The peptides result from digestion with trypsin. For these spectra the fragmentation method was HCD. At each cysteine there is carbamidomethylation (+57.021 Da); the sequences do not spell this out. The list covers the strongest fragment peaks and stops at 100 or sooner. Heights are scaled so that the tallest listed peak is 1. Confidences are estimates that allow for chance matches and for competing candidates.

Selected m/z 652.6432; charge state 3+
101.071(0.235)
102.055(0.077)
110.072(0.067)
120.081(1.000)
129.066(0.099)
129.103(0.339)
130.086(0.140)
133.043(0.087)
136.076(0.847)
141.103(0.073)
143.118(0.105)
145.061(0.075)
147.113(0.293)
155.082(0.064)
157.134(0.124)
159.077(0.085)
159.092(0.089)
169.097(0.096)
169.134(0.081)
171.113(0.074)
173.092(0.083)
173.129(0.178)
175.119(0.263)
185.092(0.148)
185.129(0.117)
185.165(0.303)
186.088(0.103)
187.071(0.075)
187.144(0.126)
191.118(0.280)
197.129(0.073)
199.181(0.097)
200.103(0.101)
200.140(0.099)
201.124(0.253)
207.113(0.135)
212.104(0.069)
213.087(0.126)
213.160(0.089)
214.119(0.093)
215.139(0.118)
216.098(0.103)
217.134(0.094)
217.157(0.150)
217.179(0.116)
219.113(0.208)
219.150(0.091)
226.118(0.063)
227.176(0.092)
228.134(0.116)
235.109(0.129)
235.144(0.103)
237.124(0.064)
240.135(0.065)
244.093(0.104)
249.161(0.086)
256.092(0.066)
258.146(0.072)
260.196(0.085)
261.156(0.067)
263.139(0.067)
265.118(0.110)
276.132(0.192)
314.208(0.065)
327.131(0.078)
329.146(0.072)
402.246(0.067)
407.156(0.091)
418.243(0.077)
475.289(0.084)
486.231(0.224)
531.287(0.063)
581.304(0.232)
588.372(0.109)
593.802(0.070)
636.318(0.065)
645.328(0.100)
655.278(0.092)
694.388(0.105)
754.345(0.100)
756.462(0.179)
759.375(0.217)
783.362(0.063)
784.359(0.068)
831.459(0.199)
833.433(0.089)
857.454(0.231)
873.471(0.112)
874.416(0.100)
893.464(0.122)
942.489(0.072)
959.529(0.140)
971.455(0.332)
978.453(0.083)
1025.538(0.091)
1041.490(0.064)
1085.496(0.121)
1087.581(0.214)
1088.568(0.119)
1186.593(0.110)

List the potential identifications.
1. SGTTYYVVNPDNNENLR: 99%

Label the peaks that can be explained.
y1 at 175.119, y3 at 402.246, y4 at 531.287, y5 at 645.328, y6 at 759.375, y8 at 971.455, y8(2+) at 486.231, y9 at 1085.496, b2 at 145.061, b4-H2O at 329.146, b6-H2O at 655.278, b7-H2O at 754.345, prec(2+) at 978.453, E immonium at 102.055, Y immonium at 136.076

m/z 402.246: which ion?
The peak at m/z 402.246 is assigned to y3, which represents the last 3 residues (NLR), charge 1+.

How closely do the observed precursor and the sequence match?
The error is +2.9 ppm, given a calculated m/z of 652.6413.

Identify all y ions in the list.
y1, y3, y4, y5, y6, y8 and y9.

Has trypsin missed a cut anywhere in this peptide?
The peptide contains none.